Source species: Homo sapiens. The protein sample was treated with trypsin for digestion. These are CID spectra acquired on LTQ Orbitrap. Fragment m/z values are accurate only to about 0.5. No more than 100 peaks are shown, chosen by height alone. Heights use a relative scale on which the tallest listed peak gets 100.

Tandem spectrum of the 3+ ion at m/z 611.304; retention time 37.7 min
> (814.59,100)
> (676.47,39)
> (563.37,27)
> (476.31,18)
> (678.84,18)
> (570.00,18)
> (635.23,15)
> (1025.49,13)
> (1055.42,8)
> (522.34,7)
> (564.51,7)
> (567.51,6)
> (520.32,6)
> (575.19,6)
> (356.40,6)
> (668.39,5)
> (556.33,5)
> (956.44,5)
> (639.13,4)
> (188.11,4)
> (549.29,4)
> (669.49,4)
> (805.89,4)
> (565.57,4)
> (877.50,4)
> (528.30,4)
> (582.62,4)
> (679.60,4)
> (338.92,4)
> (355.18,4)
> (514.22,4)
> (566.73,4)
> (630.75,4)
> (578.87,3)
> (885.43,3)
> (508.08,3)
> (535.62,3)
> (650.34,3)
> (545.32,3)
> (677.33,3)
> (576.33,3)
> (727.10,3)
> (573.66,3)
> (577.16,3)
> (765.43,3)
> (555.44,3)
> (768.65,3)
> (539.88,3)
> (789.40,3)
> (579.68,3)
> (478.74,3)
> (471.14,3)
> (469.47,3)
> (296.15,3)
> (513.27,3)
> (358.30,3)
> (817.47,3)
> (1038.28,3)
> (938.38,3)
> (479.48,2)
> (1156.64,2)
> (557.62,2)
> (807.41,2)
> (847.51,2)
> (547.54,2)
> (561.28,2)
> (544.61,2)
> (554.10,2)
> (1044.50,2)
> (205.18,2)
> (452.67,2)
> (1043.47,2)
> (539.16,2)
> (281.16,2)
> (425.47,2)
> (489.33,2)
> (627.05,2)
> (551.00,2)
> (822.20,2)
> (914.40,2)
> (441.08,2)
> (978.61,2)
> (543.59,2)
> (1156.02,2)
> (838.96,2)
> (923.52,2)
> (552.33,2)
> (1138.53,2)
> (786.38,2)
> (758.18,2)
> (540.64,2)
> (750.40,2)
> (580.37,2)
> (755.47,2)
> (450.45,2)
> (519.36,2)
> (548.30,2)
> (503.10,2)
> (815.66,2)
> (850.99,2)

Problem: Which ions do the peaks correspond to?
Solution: y1 +W 205.18, y3 +DR 476.31, y4 +S 563.37, y5 +I 676.47, y6 +L 789.40, b5 555.44, b6 +L 668.39, b8 +C[+57.0215]G 885.43, b9 +A 956.44, b10 +S 1043.47, b11 +L 1156.64, b12++ +I 635.23, b13++ +S 678.84, b15++ +DR 814.59, y4-H2O 545.32, b3-NH3 296.15, b10-H2O 1025.49, b11-H2O++ 570.00, y4 isotope 564.51, y5 isotope 677.33

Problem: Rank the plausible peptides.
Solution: SPQELLC[+57.0215]GASLISDRW [near certain, 99%]

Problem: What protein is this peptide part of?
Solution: Prothrombin (F2, P00734), residues 385 to 400; the same sequence is also encoded elsewhere (other genes: 1).

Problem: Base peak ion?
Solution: m/z 814.59 is labelled b15++, which refers to the first 15 residues (SPQELLCGASLISDR), charge 2+.